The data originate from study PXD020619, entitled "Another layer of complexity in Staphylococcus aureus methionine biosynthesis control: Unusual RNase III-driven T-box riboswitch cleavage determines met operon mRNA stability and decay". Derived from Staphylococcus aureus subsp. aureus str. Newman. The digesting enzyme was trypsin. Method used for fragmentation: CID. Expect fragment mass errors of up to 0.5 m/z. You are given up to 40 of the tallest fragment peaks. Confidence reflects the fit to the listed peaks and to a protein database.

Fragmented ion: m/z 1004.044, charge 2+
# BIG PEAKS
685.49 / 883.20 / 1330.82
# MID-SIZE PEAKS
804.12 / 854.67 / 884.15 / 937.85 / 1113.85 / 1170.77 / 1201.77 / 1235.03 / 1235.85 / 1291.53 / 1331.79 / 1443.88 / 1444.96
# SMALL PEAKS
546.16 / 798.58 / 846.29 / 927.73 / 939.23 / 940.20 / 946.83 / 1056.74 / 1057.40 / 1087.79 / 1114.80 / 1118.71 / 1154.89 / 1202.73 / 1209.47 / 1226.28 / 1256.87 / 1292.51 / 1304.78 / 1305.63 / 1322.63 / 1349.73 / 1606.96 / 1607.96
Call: DALTYIENC[+57.0215]ELPVVVK[+8.0142]K[+8.0142], 99%
Cleavages seen: 10 of 16 | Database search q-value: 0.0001 | Source protein: Phosphoribosylamine--glycine ligase (purD, P65895) | Residues: 129-145 | Organism: Staphylococcus aureus | Precursor neutral mass: 2006.073 Da | Residues the ladder does not order: A2-L3, P12-K17
Annotation:
685.49 y6
798.58 y7
804.12 y13 2+
854.67 y14 2+
927.73 y8
946.83 y16 2+
1087.79 y9
1201.77 y10
1202.73 y10 iso1
1209.47 b10
1322.63 b11
1330.82 y11
1331.79 y11 iso1
1443.88 y12
1444.96 y12 iso1
1606.96 y13
1607.96 y13 iso1